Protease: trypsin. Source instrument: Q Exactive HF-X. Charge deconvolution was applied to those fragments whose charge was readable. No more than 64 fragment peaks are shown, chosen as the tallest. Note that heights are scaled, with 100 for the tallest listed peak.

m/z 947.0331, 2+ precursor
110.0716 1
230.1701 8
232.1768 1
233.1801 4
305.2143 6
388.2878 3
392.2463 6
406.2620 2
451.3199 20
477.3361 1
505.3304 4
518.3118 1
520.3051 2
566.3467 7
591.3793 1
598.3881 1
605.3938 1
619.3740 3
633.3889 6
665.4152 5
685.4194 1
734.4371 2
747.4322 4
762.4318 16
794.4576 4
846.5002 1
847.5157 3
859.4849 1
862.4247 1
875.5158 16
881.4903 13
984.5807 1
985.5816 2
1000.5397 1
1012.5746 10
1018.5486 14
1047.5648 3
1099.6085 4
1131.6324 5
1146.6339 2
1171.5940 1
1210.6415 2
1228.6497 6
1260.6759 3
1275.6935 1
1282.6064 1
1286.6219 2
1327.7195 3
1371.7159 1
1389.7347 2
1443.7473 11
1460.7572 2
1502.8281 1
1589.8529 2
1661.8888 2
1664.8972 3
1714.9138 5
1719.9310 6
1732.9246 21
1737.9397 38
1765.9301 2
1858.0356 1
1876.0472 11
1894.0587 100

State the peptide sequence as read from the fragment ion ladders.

The precursor appears at m/z 947.0331 with charge 2+; its neutral mass is 1892.052 Da.

y ladder, starting at 19.018 for water plus a proton, read from the C-terminus:
y1 451.3199: +432.3021 = K(+304.21)
y2 566.3467: +115.0268 = D
y3 665.4152: +99.0685 = V
y4 794.4576: +129.0424 = E
y5 881.4903: +87.0327 = S
y6 1018.5486: +137.0583 = H
y7 1131.6324: +113.0838 = L/I
y8 1260.6759: +129.0435 = E
Subtract the last y ion from the whole peptide (MH+): 632.38 = a gap (residues unknown)

b series (read from the N-terminus; start 1.007, a proton):
b1 392.2463: +391.2390 = S with the terminal +304.21
b2 505.3304: +113.0841 = L/I
b3 633.3889: +128.0585 = Q
b4 762.4318: +129.0429 = E
b5 875.5158: +113.0840 = L/I
b6 1012.5746: +137.0588 = H
b7 1099.6085: +87.0339 = S
b8 1228.6497: +129.0412 = E
b9 1327.7195: +99.0698 = V
Final b -> MH+ less water: 547.33 = a gap that fits D + K(+304.21) (order open)

Peptide: [TMTpro]-SLQELHSEVDK[TMTpro] | calculated mass: 1892.050 Da. Caveat: nothing in these steps tells L from I.

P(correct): 99%
Fragment assignments: 451.3199: y1; 566.3467: y2; 665.4152: y3; 794.4576: y4; 881.4903: y5; 1018.5486: y6; 1131.6324: y7; 1260.6759: y8; 392.2463: b1; 505.3304: b2; 633.3889: b3; 762.4318: b4; 875.5158: b5; 1012.5746: b6; 1099.6085: b7; 1228.6497: b8; 1327.7195: b9; 1000.5397: y6-H2O; 1371.7159: y9-NH3; 1210.6415: b8-H2O; 477.3361: a2; 605.3938: a3; 734.4371: a4; 847.5157: a5; 984.5807: a6; 110.0716: Imm-H; 305.2143: whole tag